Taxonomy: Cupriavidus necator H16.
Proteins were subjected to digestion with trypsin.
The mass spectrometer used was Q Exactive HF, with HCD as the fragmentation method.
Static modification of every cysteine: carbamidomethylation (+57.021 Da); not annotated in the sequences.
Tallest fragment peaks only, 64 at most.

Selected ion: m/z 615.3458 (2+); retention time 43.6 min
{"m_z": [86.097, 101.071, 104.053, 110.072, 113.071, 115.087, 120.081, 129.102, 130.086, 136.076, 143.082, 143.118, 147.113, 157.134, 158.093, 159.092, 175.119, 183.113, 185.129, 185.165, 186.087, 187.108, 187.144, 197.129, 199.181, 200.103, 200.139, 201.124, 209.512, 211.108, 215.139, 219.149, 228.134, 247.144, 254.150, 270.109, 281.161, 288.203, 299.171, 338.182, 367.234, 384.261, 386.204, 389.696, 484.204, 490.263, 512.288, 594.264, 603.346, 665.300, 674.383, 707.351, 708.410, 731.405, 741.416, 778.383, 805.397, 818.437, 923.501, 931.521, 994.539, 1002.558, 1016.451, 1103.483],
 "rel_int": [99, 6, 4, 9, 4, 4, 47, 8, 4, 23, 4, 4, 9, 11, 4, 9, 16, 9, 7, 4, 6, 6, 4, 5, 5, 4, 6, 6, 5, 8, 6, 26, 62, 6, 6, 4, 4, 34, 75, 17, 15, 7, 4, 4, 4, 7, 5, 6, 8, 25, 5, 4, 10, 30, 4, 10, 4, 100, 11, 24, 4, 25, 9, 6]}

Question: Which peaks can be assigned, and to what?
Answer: y1 175.119 | y2 288.203 | y4 490.263 | y5 603.346 | y6 674.383 | y7 731.405 | y8 818.437 | y9 931.521 | y10 1002.558 | b2 228.134 | b3 299.171 | y1-NH3 158.093 | y3-NH3 386.204 | b2-NH3 211.108 | b3-H2O 281.161 | a2 200.139 | internal AI-CO 157.134 | internal IS-H2O 183.113 | internal AI 185.129 | internal NA 186.087 | internal IS 201.124 | immonium L/I 86.097

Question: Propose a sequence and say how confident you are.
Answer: LNAISGAISDLR
Probability correct: 99%

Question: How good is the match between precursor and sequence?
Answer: Using the theoretical m/z of 615.3461, one obtains an error of -0.4 ppm.